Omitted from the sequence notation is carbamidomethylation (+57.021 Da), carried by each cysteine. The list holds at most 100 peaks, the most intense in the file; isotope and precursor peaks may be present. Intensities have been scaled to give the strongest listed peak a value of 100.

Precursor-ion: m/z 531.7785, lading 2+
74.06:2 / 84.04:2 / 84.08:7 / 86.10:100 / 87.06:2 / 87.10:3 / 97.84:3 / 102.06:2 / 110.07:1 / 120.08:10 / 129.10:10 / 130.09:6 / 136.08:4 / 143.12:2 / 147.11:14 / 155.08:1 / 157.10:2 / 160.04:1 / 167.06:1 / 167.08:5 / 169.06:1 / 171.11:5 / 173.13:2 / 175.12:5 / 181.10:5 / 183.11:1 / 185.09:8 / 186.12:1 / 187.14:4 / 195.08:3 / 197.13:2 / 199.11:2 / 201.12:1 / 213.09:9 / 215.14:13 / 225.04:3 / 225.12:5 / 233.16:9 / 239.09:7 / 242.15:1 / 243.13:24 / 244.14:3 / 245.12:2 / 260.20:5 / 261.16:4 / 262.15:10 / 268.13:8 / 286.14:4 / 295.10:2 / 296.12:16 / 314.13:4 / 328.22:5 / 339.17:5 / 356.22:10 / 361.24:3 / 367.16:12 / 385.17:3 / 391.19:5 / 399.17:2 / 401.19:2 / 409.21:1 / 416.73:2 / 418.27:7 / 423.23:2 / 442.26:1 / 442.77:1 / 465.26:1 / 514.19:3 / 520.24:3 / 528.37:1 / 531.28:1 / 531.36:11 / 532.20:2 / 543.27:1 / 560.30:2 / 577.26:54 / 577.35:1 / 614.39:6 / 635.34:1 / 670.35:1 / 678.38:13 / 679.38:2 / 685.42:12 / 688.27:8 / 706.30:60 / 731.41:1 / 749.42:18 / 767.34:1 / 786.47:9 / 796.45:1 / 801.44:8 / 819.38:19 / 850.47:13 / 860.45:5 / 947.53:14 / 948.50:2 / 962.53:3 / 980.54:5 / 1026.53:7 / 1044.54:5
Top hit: [+27.9949]-SPTAM[+15.9949]LGTIK [medium, 70%]; alternatively S[+27.9949]PTAM[+15.9949]LGTIK [very low, 20%]
Organism: Flavobacterium johnsoniae | Measured neutral mass: 1061.542 Da
Fragment annotation, assuming the first: 74.06 Imm-T; 84.08 Imm-K-NH3; 86.10 Imm-L/I; 87.10 Imm-L/I 13C; 129.10 y1-H2O; 130.09 y1-NH3; 147.11 y1; 185.09 a2; 195.08 b2-H2O; 213.09 b2; 260.20 y2; 286.14 a3; 296.12 b3-H2O; 314.13 b3; 361.24 y3; 367.16 b4-H2O; 385.17 b4; 416.73 y8-H2O²⁺; 418.27 y4; 465.26 y9-H2O²⁺; 514.19 b5-H2O; 614.39 y6-CH4SO; 678.38 y6; 685.42 y7-CH4SO; 731.41 y7-H2O; 749.42 y7; 786.47 y8-CH4SO; 850.47 y8; 947.53 y9

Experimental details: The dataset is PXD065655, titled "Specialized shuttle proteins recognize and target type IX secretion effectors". Source organism: Flavobacterium johnsoniae. The proteins had been digested by trypsin. MS instrument: Q Exactive Plus. The peak lists were processed by MaxQuant, which moves fragments of known charge to their 1+ m/z.